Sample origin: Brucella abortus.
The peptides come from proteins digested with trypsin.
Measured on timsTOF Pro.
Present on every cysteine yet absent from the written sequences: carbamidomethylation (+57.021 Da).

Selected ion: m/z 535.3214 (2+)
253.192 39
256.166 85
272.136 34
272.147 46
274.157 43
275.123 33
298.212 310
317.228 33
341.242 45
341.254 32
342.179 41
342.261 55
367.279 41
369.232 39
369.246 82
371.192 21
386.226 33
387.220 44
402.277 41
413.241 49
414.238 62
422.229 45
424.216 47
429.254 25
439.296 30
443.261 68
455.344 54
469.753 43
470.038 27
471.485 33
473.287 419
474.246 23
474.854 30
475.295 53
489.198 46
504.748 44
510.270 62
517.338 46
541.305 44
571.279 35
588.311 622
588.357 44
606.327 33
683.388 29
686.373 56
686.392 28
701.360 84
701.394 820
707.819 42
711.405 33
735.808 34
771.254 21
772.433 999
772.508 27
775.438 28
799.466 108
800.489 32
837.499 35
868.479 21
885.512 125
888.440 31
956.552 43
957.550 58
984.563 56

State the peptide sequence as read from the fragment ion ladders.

From precursor m/z 535.3214 and charge 2+, the neutral mass comes to 1068.628 Da.

The y ions, taken from the C-terminus, build up from water plus a proton (19.018):
y(n) 473.287: +454.269 = a gap of unknown composition
y(n) 588.311: +115.024 = D
y(n) 701.394: +113.083 = L/I
y(n) 772.433: +71.039 = A
y(n) 885.512: +113.079 = L/I
y(n) 956.552: +71.040 = A
How far from the last y ion to MH+? 113.08 = L/I

The b ladder begins at 1.007 (a proton) and is read from the N-terminus:
b(n) 298.212: +297.205 = a gap of unknown composition
b(n) 369.246: +71.034 = A

Together the steps give LALALD(454.269 Da), with each open stretch written as its mass. Mass does not tell L from I, so L stands for either.

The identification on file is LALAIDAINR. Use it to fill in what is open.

454.269: AINR, 454.265 by calculation
The peptide's calculated mass is 1068.629 Da.

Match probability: 0.99
Assigned peaks: int. ALA at 256.166; y_2-NH3 at 272.136; b_3 at 298.212; a_4 at 341.254; b_4 at 369.246; int. AIDA at 371.192; int. LAID at 413.241; y_8^2 at 443.261; y_4 at 473.287; y_5-NH3 at 571.279; y_5 at 588.311; y_6-H2O at 683.388; y_6 at 701.394; y_7 at 772.433; y_8 at 885.512; y_9 at 956.552